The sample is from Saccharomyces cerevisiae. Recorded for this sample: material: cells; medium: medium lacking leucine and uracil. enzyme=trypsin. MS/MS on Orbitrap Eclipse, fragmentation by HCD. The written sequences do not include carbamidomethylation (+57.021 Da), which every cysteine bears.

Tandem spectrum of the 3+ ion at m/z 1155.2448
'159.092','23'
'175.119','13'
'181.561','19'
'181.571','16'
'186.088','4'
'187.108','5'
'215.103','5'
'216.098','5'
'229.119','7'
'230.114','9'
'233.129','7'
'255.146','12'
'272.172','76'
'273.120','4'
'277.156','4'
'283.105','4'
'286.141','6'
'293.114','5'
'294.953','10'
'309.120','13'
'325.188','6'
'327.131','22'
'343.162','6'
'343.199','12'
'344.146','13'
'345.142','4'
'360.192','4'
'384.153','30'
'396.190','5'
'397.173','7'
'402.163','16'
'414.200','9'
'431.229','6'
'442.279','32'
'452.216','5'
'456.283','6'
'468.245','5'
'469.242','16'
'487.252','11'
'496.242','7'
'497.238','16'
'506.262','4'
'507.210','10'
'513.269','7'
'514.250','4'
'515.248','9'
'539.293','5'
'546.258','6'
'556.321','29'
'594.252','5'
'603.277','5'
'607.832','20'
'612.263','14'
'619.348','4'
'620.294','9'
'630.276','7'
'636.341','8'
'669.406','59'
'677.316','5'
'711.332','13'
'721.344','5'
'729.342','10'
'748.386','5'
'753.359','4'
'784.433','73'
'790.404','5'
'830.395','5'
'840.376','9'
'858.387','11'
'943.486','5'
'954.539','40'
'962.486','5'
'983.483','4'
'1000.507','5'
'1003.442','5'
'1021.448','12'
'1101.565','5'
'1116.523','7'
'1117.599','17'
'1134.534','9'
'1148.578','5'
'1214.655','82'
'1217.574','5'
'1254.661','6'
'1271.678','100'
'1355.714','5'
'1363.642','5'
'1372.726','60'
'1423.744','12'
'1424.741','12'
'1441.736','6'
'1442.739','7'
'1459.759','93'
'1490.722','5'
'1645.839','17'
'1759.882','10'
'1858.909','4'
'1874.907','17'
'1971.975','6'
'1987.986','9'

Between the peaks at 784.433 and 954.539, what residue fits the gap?
The interval measures 170.106 and matches lysine (K) with acetylation, residue mass 170.106.

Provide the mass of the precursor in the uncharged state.
Using (m/z − 1.00728) × 3, the mass is 3462.713 Da.

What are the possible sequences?
ESQGIDVEYLTQLLDNWSTGPYK[+42.0106]DLNK[+42.0106]PR - very likely

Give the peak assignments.
175.12 y1
272.17 y2
442.28 y3
556.32 y4
669.41 y5
784.43 y6
954.54 y7
1117.60 y8
1214.66 y9
607.83 y9(2+)
1271.68 y10
636.34 y10(2+)
1372.73 y11
1459.76 y12
1645.84 y13
1759.88 y14
1874.91 y15
1987.99 y16
345.14 b3
402.16 b4
515.25 b5
630.28 b6
729.34 b7
858.39 b8
1021.45 b9
1134.53 b10
1363.64 b12
255.15 y2-NH3
539.29 y4-NH3
1254.66 y10-NH3
1441.74 y12-H2O
1442.74 y12-NH3
327.13 b3-H2O
384.15 b4-H2O
497.24 b5-H2O
612.26 b6-H2O
711.33 b7-H2O
840.38 b8-H2O
1003.44 b9-H2O
1116.52 b10-H2O
1217.57 b11-H2O
487.25 a5
830.40 a8
186.09 int(QG)
187.11 int(DV-CO)
215.10 int(DV)
216.10 int(SQ)
229.12 int(ID)
230.11 int(TQ)
273.12 int(SQG)
277.16 int(YL)
286.14 int(K[+42.0106]D)
293.11 int(EY)
325.19 int(LTQ-H2O)
343.16 int(LDN)
343.20 int(LTQ)
344.15 int(DVE)
414.20 int(QGID)
431.23 int(PYK[+42.0106])
456.28 int(LTQL)
506.26 int(YLTQ)
507.21 int(DVEY)
513.27 int(K[+42.0106]DLN)
546.26 int(PYK[+42.0106]D)
159.09 imm. W

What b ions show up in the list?
b3, b4, b5, b6, b7, b8, b9, b10 and b12.

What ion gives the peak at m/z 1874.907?
m/z 1874.907 is labelled y15, which refers to the last 15 residues (DNWSTGPYKDLNKPR), charge 1+.

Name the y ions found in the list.
y1, y2, y3, y4, y5, y6, y7, y8, y9, y10, y11, y12, y13, y14, y15 and y16.